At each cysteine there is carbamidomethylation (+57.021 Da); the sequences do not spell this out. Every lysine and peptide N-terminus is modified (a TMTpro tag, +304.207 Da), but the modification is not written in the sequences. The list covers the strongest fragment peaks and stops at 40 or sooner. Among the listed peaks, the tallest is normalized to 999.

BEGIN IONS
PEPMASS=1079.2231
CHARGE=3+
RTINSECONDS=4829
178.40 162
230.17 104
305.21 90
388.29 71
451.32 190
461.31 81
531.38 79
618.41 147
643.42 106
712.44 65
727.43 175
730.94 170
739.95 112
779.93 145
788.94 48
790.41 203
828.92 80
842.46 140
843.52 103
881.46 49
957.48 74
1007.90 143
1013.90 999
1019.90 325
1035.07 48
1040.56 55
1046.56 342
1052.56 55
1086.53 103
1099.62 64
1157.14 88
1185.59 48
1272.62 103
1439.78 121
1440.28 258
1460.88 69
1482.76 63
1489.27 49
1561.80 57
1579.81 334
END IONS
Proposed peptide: RLS(ph)S(ph)ASTGKPPLSVEDDFEK - 0.60; or RLS(ph)SAS(ph)TGKPPLSVEDDFEK - 0.20; or RLS(ph)SAST(ph)GKPPLSVEDDFEK - 0.15
Measured neutral mass: 3234.647 Da
Fragment matches, assuming the first:
305.21 tag ion
451.32 y1
461.31 b1
643.42 b3-H3PO4
727.43 y3
779.93 b9-H3PO4++
790.41 y11++
828.92 b9++
842.46 y4
881.46 b5-H3PO4
957.48 y5
1035.07 y13++
1046.56 prec-H3PO4+++
1086.53 y6
1185.59 y7
1272.62 y8
1482.76 y10
1561.80 y11-H2O
1579.81 y11

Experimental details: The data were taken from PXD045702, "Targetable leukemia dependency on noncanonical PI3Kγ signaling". Organism of origin: Homo sapiens. Urea lysis, reduction/alkylation, LysC/trypsin digestion, TMTpro-18plex labelling, Fe-NTA phosphopeptide enrichment (mini-phos), StageTip desalting; nanoLC on Accucore C18 column, Orbitrap Fusion Lumos with FAIMSpro, high-resolution MS2. Digestion: trypsin. The peptide ions were fragmented by HCD; the mass spectrometer was Orbitrap Fusion Lumos.